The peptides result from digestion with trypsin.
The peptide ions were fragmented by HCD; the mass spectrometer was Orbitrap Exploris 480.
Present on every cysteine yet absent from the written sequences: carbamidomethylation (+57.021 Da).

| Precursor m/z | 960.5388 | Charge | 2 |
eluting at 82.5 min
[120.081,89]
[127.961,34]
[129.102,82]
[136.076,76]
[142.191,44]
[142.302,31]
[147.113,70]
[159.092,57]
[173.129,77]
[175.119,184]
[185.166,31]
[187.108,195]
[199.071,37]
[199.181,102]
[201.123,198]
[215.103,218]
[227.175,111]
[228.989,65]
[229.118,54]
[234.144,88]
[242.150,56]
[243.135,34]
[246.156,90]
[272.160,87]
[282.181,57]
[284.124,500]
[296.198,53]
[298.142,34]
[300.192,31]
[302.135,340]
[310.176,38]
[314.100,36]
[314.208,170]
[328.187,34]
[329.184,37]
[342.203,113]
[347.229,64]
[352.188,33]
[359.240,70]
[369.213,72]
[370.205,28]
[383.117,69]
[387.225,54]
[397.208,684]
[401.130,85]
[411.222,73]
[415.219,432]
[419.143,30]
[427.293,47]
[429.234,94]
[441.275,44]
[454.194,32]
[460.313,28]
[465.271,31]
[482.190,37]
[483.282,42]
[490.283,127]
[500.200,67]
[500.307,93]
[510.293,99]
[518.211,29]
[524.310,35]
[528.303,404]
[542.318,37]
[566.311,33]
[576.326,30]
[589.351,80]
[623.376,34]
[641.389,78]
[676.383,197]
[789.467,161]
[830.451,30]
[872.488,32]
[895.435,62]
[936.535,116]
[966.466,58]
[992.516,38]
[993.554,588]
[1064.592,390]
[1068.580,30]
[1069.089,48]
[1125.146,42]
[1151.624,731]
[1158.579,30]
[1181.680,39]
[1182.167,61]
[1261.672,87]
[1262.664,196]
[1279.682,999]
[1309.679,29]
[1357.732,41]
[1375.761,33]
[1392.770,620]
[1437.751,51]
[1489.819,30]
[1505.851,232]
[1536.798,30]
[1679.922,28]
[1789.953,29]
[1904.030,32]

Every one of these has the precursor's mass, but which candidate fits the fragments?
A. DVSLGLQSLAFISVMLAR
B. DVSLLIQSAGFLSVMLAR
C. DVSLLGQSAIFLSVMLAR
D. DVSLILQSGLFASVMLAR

Candidate B. Ion matches (b and y): 12 for A, 19 for B, 14 for C and 17 for D.

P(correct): 99%
Peak labels: y_12 at 1279.682, y_11 at 1151.624, b_4-H2O at 397.208, y_13 at 1392.770, y_9 at 993.554, b_3-H2O at 284.124, b_4 at 415.219, b_5 at 528.303, y_10 at 1064.592, b_3 at 302.135, y_14 at 1505.851, b_2 at 215.103, internal SL at 201.123, y_6 at 676.383, y_12-NH3 at 1262.664, a_2 at 187.108, y_1 at 175.119, internal SLL at 314.208, y_7 at 789.467, y_4 at 490.283, y_8 at 936.535, internal LL at 227.175, internal LL-CO at 199.181, b_5-H2O at 510.293, a_5 at 500.307, y_2 at 246.156, imm. F at 120.081, y_12-H2O at 1261.672, y_5 at 589.351, b_6 at 641.389, internal SL-CO at 173.129, y_3 at 359.240, internal VSL-H2O at 282.181, internal IQ at 242.150, a_4 at 387.225, internal SLL-H2O at 296.198, internal SLLI at 427.293, internal IQS at 329.184, b_6-H2O at 623.376, internal VSL at 300.192